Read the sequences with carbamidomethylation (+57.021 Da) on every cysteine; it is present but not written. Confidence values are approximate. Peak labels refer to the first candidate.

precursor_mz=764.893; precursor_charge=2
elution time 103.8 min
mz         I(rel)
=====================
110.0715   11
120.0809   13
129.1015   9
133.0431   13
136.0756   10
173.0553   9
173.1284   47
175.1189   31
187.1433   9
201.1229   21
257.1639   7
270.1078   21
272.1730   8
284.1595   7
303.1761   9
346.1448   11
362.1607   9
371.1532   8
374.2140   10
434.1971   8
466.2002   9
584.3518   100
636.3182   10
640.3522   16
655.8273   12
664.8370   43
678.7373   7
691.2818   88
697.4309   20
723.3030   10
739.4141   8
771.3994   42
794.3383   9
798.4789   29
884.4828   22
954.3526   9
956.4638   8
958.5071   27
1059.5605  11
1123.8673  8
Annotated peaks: 584.35 (y5), 173.13 (a2), 664.84 (y12²⁺), 175.12 (y1), 798.48 (y7), 958.51 (y8), 201.12 (b2), 270.11 (internal-GPD), 697.43 (y6), 133.04 (Imm-C(cam)), 655.83 (y12-H2O²⁺), 1059.56 (y9), 374.21 (y3), 636.32 (y11²⁺), 303.18 (y2), 371.15 (internal-GPDT)
First choice: SLGPDTCTLPLAQR (99%)
Modifications: only the fixed ones
Share of listed intensity explained: 54%
Backbone bonds with an ion: 10 of 13
Neutral mass: 1527.771 Da

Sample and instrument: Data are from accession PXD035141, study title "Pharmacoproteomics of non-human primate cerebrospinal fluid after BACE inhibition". Species sampled: Macaca mulatta. Sample details: material: cerebrospinal fluid. The enzyme used for digestion was trypsin. Instrument: Q Exactive (fragmentation by HCD).